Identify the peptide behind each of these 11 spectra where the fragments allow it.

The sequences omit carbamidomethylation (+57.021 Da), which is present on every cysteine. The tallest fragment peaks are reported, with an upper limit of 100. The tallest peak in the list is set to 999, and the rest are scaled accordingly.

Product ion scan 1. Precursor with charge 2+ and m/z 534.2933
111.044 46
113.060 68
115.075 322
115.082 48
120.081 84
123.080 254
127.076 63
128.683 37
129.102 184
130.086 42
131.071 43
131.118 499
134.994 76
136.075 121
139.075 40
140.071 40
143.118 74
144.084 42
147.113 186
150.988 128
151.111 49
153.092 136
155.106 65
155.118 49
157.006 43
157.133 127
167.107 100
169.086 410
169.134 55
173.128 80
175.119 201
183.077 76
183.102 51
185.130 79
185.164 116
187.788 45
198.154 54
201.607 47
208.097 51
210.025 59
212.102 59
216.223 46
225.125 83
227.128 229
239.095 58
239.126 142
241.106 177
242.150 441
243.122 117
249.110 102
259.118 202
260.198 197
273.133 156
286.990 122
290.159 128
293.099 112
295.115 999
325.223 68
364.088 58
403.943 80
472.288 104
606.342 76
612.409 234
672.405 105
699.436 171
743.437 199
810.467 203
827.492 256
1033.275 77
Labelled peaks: none
ID: no confident match
Observed mass: 1066.572 Da

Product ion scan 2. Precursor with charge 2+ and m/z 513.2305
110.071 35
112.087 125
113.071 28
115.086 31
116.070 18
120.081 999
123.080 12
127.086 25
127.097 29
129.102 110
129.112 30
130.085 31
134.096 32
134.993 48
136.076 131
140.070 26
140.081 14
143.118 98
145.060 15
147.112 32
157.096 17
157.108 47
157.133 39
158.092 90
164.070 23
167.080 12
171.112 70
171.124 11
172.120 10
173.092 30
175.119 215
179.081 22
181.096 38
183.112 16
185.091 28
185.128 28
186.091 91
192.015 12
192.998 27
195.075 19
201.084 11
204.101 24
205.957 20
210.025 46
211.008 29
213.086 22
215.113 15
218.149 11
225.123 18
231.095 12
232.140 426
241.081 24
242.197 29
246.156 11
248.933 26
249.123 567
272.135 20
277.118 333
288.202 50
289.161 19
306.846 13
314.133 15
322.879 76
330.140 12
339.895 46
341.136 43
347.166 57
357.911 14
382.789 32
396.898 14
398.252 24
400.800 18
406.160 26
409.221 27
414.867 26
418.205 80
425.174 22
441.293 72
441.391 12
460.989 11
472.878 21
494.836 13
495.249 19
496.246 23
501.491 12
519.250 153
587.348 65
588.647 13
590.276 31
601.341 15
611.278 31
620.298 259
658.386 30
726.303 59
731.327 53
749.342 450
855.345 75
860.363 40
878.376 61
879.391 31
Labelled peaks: {"R-NH3 immonium": 112.09, "R immonium": 129.11, "Y immonium": 136.08, "a2": 143.12, "y1-H2O": 157.11, "y1-NH3": 158.09, "b2": 171.11, "y1": 175.12, "y3": 409.22, "y5": 611.28, "y6": 726.30, "y7": 855.35}
ID: VAEDSDAYR
Confidence: 65%
Observed mass: 1024.446 Da

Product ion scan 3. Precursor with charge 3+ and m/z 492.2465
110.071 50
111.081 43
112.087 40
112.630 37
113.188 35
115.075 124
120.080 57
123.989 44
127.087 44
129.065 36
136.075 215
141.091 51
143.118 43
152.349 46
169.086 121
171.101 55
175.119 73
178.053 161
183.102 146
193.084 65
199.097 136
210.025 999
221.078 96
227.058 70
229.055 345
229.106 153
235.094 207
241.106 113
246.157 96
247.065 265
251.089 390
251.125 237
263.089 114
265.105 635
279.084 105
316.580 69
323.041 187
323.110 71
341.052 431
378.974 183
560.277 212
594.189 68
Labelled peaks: none
ID: no peptide assigned
Observed mass: 1473.718 Da

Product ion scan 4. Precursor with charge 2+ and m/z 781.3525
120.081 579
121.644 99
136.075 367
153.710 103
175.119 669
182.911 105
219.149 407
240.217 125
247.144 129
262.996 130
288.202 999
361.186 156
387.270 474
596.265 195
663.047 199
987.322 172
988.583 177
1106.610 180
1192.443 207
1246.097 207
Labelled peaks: none
ID: none found
Observed mass: 1560.690 Da

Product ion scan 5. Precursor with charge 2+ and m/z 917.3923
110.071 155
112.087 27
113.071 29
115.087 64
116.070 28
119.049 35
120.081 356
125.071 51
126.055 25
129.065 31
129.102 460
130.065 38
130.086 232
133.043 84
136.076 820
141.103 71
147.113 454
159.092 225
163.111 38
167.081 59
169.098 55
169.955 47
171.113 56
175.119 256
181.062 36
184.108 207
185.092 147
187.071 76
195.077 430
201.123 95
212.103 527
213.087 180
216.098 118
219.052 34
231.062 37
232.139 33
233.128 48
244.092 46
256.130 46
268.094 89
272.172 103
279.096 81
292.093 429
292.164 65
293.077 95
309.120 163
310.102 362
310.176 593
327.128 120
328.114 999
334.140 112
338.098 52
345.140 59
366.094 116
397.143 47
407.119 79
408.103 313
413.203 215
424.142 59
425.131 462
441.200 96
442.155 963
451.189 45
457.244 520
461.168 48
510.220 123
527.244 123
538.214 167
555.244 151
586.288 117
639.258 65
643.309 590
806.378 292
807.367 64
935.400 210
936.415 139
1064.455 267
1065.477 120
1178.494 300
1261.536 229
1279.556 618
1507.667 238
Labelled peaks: none
ID: no confident match
Observed mass: 1832.770 Da

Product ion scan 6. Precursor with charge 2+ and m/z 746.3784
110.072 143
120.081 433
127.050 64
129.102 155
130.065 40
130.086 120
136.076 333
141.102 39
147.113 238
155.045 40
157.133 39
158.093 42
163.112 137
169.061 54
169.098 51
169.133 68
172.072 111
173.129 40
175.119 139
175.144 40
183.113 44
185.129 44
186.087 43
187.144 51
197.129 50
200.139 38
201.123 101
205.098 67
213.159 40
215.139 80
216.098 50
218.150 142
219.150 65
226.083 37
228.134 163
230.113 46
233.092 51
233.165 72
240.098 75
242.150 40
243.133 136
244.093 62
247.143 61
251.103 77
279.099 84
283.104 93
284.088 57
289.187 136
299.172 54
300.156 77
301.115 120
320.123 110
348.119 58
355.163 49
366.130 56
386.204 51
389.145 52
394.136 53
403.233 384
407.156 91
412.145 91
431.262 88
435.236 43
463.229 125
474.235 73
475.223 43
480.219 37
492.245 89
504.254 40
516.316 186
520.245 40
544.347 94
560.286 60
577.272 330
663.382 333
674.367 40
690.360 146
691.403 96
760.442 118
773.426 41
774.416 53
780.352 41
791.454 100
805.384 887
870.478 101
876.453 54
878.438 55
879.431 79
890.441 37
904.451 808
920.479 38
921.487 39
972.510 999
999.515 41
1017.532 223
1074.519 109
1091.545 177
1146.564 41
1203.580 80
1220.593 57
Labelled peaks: {"F immonium": 120.08, "y1-NH3": 158.09, "y1": 175.12, "b2": 205.10, "b3": 320.12, "b4-H2O": 389.15, "b4": 407.16, "a5": 492.25, "b5": 520.25, "y7": 760.44, "y9": 972.51}
ID: FGDSLPDSLSANLR
Confidence: 50%
Observed mass: 1490.742 Da

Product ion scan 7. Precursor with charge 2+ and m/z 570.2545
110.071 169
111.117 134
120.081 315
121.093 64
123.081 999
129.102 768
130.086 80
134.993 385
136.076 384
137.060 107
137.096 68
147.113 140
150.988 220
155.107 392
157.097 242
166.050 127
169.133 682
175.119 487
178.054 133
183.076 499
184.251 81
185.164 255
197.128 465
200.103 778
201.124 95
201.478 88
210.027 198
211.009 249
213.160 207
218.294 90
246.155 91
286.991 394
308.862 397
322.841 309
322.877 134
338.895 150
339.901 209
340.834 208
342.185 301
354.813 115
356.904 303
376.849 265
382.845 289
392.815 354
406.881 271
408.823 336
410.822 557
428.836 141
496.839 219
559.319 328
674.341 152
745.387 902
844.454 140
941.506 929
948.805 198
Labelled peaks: none
ID: no reliable match
Observed mass: 1138.494 Da

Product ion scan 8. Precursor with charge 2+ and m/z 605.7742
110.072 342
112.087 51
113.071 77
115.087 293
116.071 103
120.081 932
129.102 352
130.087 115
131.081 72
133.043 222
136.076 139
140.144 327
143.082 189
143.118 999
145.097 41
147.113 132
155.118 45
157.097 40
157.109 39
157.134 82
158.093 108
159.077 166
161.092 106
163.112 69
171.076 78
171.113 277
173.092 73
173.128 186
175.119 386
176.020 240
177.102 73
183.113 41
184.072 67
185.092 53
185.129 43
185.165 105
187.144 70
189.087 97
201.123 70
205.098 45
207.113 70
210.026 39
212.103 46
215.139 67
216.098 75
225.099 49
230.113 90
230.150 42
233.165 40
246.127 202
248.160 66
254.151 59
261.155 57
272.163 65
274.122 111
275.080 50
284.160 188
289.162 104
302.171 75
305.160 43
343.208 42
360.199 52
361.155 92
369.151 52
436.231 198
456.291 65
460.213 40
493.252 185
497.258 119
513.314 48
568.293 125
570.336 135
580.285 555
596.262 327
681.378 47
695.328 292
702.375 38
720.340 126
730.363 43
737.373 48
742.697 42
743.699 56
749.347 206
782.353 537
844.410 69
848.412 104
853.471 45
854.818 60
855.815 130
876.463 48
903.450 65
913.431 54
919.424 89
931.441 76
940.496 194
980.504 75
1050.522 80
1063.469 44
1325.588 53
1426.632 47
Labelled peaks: none
ID: no confident match
Observed mass: 1209.534 Da

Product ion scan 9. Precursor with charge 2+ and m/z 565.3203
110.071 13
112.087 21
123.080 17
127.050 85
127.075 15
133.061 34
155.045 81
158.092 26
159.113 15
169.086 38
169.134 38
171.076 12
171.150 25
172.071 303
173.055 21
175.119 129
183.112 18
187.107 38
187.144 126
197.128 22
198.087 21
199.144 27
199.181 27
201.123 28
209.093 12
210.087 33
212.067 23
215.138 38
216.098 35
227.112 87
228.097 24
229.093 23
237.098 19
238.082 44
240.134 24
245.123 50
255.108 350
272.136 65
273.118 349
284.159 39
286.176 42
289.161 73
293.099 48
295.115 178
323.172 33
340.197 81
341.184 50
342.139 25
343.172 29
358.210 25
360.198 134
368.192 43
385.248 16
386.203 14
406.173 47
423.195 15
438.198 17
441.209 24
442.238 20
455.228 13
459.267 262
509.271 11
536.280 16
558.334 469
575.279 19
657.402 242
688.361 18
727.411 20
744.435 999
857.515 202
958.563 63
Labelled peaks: {"R-NH3 immonium": 112.09, "y1-NH3": 158.09, "y1": 175.12, "b2-H2O": 198.09, "b2": 216.10, "a3": 245.12, "b3-H2O": 255.11, "b3": 273.12, "a4": 358.21, "b4-H2O": 368.19, "b4": 386.20, "y7-NH3": 727.41, "y7": 744.44, "y8": 857.52}
ID: SQGINILSAAR
Confidence: 30%
Observed mass: 1128.626 Da

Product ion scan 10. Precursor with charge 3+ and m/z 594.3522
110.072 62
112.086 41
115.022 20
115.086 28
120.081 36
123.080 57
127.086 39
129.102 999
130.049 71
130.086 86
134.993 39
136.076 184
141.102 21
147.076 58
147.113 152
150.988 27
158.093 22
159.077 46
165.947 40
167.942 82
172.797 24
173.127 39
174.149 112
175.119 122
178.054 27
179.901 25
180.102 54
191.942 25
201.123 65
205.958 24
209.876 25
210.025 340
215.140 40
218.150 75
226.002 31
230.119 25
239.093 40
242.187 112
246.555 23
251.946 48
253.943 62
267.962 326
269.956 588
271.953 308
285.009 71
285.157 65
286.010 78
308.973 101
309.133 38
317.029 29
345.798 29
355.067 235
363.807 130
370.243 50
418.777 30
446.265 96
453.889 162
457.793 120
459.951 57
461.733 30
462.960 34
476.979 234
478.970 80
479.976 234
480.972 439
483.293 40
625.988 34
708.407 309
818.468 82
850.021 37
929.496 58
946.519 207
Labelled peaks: {"R-NH3 immonium": 112.09, "y1-H2O": 129.10, "y1-NH3": 130.09, "y1": 147.11, "y2-NH3": 201.12, "y2": 218.15, "b2": 242.19, "b3": 370.24, "y16-NH3²⁺": 818.47}
ID: KLQADINAARGQLALAK
Confidence: 45%
Observed mass: 1780.035 Da

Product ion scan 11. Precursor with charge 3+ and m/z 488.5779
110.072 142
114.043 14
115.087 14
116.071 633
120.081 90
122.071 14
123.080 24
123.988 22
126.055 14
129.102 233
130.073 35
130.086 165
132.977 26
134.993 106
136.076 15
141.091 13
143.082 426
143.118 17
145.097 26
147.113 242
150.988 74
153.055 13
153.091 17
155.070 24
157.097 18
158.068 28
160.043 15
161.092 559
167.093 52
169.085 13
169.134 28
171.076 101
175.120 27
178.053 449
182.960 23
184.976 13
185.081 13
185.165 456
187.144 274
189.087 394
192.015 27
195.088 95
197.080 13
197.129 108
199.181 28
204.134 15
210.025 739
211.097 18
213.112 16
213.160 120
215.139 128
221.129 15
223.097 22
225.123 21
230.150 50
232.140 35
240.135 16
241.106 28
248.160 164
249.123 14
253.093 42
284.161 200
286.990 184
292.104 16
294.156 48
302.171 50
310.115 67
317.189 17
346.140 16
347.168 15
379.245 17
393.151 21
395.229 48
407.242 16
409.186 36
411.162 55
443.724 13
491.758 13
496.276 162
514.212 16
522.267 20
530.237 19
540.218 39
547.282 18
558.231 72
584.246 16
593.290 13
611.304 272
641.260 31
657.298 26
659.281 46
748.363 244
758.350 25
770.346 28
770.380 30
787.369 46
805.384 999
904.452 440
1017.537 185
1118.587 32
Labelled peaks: none
ID: none found
Observed mass: 1462.712 Da

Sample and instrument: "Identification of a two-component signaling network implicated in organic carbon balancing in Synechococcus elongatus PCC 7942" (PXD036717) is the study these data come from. Sample species: Synechococcus elongatus PCC 7942 = FACHB-805. The proteins were cleaved with trypsin. Which instrument? Q Exactive. Fragment peaks have been charge-reduced to 1+ wherever their charge could be determined.